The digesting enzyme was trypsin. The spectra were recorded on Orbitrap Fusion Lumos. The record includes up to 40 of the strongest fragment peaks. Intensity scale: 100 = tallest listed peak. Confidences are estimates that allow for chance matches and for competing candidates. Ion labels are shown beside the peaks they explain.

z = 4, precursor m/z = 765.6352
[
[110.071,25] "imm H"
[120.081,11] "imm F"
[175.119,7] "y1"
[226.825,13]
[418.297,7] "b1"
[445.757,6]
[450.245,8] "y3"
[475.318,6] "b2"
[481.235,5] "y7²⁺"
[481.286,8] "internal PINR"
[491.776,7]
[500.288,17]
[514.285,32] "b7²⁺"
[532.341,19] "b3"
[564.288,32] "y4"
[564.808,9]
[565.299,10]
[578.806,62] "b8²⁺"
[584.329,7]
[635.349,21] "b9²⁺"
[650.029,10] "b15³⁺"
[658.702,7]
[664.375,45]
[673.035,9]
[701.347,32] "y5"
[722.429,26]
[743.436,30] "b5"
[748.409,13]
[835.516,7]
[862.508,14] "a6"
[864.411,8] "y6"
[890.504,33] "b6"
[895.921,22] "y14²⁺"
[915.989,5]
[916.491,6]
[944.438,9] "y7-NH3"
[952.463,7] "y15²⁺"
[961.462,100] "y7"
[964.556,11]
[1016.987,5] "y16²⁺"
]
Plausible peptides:
* [TMTpro]-LGGPNFHEIPINRPTC[Trioxidation]PYHNFQR (more likely than not)
Neutral mass: 3058.512 Da